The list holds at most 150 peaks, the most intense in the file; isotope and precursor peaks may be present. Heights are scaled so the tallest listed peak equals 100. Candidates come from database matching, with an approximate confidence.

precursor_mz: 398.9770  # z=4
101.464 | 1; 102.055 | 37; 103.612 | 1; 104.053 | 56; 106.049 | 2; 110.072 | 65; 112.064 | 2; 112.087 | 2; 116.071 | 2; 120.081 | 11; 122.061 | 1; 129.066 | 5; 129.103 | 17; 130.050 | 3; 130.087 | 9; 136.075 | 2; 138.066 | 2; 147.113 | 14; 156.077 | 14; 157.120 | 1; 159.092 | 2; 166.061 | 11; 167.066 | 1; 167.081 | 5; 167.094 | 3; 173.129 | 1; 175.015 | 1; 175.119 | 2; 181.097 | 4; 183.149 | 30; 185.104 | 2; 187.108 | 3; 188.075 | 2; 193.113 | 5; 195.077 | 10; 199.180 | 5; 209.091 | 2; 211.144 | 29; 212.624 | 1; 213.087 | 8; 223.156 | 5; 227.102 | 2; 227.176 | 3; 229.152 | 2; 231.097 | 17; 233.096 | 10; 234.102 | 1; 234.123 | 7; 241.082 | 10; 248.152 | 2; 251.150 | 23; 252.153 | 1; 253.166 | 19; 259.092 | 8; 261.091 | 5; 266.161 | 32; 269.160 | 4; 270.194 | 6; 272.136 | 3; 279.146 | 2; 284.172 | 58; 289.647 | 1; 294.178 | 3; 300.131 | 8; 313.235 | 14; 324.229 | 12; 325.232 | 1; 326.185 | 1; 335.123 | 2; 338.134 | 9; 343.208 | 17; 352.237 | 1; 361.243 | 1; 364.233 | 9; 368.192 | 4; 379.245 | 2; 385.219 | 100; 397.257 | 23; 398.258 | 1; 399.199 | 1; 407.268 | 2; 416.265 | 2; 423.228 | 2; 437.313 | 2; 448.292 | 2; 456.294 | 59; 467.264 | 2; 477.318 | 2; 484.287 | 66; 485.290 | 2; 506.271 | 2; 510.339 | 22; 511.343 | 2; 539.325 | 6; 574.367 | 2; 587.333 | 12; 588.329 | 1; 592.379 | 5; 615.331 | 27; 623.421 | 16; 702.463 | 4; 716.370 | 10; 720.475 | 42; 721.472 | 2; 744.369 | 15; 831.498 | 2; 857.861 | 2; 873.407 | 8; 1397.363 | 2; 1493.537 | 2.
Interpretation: IRDVMEEPLIIHK (very high, 99%)
Modifications: none; Elemental formula: C71H121N19O20S; Theoretical neutral mass: 1591.8756 Da; Backbone bonds with an ion: 11 of 12
Peak identities: 147.113 y1 | 284.172 y2 | 397.257 y3 | 510.339 y4 | 623.421 y5 | 720.475 y6 | 270.194 b2 | 385.219 b3 | 193.113 b3^2 | 484.287 b4 | 615.331 b5 | 744.369 b6 | 873.407 b7 | 129.103 y1-H2O | 130.087 y1-NH3 | 266.161 y2-H2O | 379.245 y3-H2O | 831.498 y7-H2O | 253.166 b2-NH3 | 368.192 b3-NH3 | 467.264 b4-NH3 | 456.294 a4 | 587.333 a5 | 183.149 int PL-CO | 199.180 int LI-CO | 209.091 int EP-H2O | 211.144 int PL | 223.156 int IH-CO | 227.102 int EP | 227.176 int LI | 231.097 int EE-CO | 233.096 int ME-CO | 241.082 int EE-H2O | 251.150 int IH | 259.092 int EE | 261.091 int ME | 272.136 int RD | 324.229 int PLI | 364.233 int IIH | 437.313 int PLII | 477.318 int LIIH | 574.367 int PLIIH | 102.055 immonium E | 104.053 immonium M | 110.072 immonium H | 112.087 immonium R-NH3 | 234.102 int ME-CO iso1 | 252.153 int IH iso1 | 325.232 int PLI iso1 | 398.258 y3 iso1 | 485.290 b4 iso1 | 511.343 y4 iso1

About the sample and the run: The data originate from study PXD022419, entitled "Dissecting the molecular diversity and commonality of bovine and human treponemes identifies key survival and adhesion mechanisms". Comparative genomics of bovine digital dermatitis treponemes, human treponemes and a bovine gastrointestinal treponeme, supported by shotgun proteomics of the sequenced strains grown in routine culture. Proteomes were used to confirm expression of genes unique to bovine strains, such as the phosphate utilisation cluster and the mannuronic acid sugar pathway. Experimental condition: organism: Treponema pedis; material: cell pellet. Protein cleavage by trypsin. The instrument in this experiment was Q Exactive.